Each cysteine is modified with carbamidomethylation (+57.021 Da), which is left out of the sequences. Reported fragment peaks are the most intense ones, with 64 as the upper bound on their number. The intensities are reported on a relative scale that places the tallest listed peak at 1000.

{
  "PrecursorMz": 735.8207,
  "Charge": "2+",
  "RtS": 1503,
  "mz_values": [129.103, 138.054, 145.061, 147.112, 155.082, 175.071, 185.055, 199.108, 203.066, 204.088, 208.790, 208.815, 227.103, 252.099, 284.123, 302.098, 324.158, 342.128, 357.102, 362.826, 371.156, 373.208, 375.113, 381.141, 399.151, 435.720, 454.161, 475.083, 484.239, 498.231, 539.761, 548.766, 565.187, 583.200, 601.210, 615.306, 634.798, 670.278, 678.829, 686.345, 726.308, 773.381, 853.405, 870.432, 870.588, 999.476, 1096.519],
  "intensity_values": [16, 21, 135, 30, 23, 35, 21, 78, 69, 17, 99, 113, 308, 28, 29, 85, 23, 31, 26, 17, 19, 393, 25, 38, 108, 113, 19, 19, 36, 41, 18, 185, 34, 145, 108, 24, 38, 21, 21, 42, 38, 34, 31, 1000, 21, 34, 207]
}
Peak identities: 147.11 [y1], 373.21 [y3], 615.31 [y5], 686.35 [y6], 773.38 [y7], 870.43 [y8], 435.72 [y8++], 999.48 [y9], 1096.52 [y10], 548.77 [y10++], 634.80 [y12++], 203.07 [b2], 375.11 [b4], 601.21 [b6], 129.10 [y1-H2O], 484.24 [y4-NH3], 853.41 [y8-NH3], 539.76 [y10-H2O++], 185.06 [b2-H2O], 357.10 [b4-H2O], 454.16 [b5-H2O], 583.20 [b6-H2O], 175.07 [a2], 155.08 [int(GP)], 199.11 [int(PE-CO)], 227.10 [int(PE)], 284.12 [int(GPE)], 324.16 [int(PEP)], 399.15 [int(N[+0.9840]GPE)], 498.23 [int(PSANQ)]
Candidate sequences:
#1 DSN[+0.9840]GPEPSANQPEK: almost certain
Theoretical neutral mass: 1469.6270 Da; Mass error: -0.1 ppm; Source protein: 2,5-diketo-D-gluconic acid reductase (BSQ49_02415, A0A3Q8C8T7); Protein positions: 33-46; Residues whose order the peaks leave open: D1-S2, N3-G4, N10-Q11, P12-E13

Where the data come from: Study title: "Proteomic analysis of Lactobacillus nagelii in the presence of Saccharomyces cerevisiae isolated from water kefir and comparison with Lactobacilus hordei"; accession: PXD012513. Cleavage enzyme: trypsin. Instrument and fragmentation method: Q Exactive HF, HCD.